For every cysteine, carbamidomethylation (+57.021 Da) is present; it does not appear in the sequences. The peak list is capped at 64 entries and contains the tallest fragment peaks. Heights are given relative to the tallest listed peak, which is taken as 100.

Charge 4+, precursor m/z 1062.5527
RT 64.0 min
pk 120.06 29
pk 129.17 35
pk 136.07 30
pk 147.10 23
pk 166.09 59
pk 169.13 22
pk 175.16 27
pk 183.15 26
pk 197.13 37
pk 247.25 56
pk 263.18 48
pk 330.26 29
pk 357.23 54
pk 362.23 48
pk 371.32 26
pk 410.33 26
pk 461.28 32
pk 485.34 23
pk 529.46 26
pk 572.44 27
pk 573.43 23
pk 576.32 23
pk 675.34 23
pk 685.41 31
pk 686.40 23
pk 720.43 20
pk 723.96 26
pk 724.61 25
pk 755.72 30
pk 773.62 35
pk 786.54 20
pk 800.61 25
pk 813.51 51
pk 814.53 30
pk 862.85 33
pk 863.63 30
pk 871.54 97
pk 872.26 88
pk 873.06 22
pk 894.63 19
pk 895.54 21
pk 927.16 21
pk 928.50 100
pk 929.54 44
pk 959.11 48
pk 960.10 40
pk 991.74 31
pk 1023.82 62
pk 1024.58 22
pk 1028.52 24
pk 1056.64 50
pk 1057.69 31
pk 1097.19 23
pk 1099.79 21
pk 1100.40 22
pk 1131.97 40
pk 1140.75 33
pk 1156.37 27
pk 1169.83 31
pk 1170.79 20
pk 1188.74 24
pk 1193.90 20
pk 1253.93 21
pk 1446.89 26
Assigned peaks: imm F at 120.06 | imm Y at 136.07 | y1 at 175.16 | b2 at 247.25 | y3 at 371.32 | y4 at 485.34 | y5 at 572.44 | y6 at 685.41 | y12^2 at 723.96 | y13^2 at 773.62 | y7 at 813.51 | y7+i at 814.53 | y15^2 at 871.54 | b16^2 at 894.63 | y8 at 928.50 | y8+i at 929.54 | b17^2 at 959.11 | b18^2 at 1023.82 | y18^2 at 1028.52 | y9 at 1056.64 | y9+i at 1057.69 | b19^2 at 1097.19 | b20^2 at 1140.75 | y10 at 1169.83 | y10+i at 1170.79 | b22^2 at 1253.93 | y12 at 1446.89
Sequence: VM[+15.9949]VTSHLGRPTEGEYNEEFSLLPVVNYLKDKLSNPVR
Chance of being right: 0.99
Modifications: oxidation on M2 | Monoisotopic mass: 4246.1732 Da | Share of listed intensity explained: 47% | Bonds covered: 18 of 36 | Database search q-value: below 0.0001 | From protein: Phosphoglycerate kinase (pgk, Q8XD03) | Residues: 54-90 | Neutral mass: 4246.182 Da

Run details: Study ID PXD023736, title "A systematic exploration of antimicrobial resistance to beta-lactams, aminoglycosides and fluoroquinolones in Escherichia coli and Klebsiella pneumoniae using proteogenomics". The sample is from Escherichia coli. The protease here was trypsin. Acquisition details: instrument Orbitrap Fusion Lumos, fragmentation HCD. Fragment m/z values are accurate only to about 0.5.